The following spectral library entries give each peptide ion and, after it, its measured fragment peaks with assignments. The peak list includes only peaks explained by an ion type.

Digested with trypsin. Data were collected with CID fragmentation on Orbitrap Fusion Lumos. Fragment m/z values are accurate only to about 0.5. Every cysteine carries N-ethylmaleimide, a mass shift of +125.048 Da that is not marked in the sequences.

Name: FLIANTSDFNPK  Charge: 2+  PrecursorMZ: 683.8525
#1 993.31  100 "y9"
#2 922.32  82 "y8"
#3 674.87  72 "prec-H2O(2+)"
#4 1106.47  68 "y10"
#5 553.58  55 "y10(2+)"
#6 707.11  48 "y6"
#7 808.22  47 "y7"
#8 261.14  31 "b2"
#9 374.21  28 "b3"
#10 233.18  21 "a2"
#11 862.37  21 "b8"
#12 1123.45  19 "b10"
#13 620.11  17 "y5"
#14 505.12  16 "y4"
#15 660.11  16 "b6"
#16 358.13  15 "y3"
#17 445.12  15 "b4"
#18 1009.42  14 "b9"
#19 244.16  13 "y2"
#20 542.11  12 "b5-NH3"
#21 976.35  11 "y9-NH3"
#22 1105.48  10 "b10-H2O"
Confidence: almost certain, 99%

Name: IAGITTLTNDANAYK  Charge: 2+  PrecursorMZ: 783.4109
#1 1211.57  100 "y11"
#2 896.15  97 "y8"
#3 1009.35  47 "y9"
#4 795.11  42 "y7"
#5 1110.39  38 "y10"
#6 327.16  23 "a4"
#7 557.10  20 "b6"
#8 652.13  20 "b7-H2O"
#9 774.21  18 "prec-H2O(2+)"
#10 670.23  18 "b7"
#11 691.11  18 "y13(2+)"
#12 539.12  11 "b6-H2O"
#13 566.13  10 "y5"
#14 1419.58  10 "b14"
#15 438.09  9 "b5-H2O"
#16 680.93  8 "y6"
#17 310.16  8 "y2"
#18 355.29  7 "b4"
#19 495.09  7 "y4"
#20 456.14  7 "b5"
#21 605.99  7 "y11(2+)"
#22 529.14  6 "a6"
#23 1381.58  6 "y13"
Confidence: almost certain, 99%

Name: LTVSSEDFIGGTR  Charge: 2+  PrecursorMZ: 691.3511
#1 390.10  100 "y4"
#2 584.07  99 "y11(2+)"
#3 1068.25  94 "y10"
#4 981.30  83 "y9"
#5 682.20  80 "prec-H2O(2+)"
#6 617.33  62 "b6"
#7 765.19  60 "y7"
#8 1167.32  42 "y11"
#9 503.11  41 "y5"
#10 974.34  38 "b9-H2O"
#11 894.37  38 "y8"
#12 861.31  34 "b8-H2O"
#13 296.17  30 "b3-H2O"
#14 650.05  22 "y6"
#15 333.04  20 "y3"
#16 599.23  19 "b6-H2O"
#17 879.23  14 "b8"
#18 732.14  13 "b7"
#19 470.18  11 "b5-H2O"
#20 1050.28  10 "y10-H2O"
Confidence: almost certain, 99%

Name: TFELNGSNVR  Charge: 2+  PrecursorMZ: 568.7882
#1 888.32  100 "y8"
#2 559.76  99 "prec-H2O(2+)"
#3 646.16  69 "y6"
#4 759.20  53 "y7"
#5 532.14  49 "y5"
#6 249.13  38 "b2"
#7 221.17  38 "a2"
#8 378.09  37 "b3"
#9 491.17  36 "b4"
#10 475.17  18 "y4"
#11 605.09  15 "b5"
#12 274.15  11 "y2"
#13 444.67  9 "y8(2+)"
#14 388.25  8 "y3"
#15 962.47  7 "b9"
#16 175.23  6 "y1"
#17 588.14  6 "b5-NH3"
#18 871.27  6 "y8-NH3"
#19 463.17  6 "a4"
#20 473.15  5 "b4-H2O"
Confidence: almost certain, 99%

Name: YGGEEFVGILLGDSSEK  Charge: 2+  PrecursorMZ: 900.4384
#1 1018.43  100 "y10"
#2 848.15  71 "y8"
#3 622.11  52 "y6"
#4 735.26  47 "y7"
#5 952.16  38 "b9"
#6 1178.75  35 "b11"
#7 1117.56  35 "y11"
#8 782.04  33 "b7"
#9 1160.40  18 "b11-H2O"
#10 1264.49  18 "y12"
#11 1393.74  17 "y13"
#12 891.28  16 "prec-H2O(2+)"
#13 1065.50  16 "b10"
#14 682.99  11 "b6"
#15 839.09  11 "b8"
#16 961.23  11 "y9"
#17 764.13  11 "b7-H2O"
#18 1019.60  10 "y10+i"
#19 1047.36  10 "b10-H2O"
#20 782.93  8 "b7+i"
#21 821.09  8 "b8-H2O"
#22 1235.62  7 "b12"
Confidence: almost certain, 99%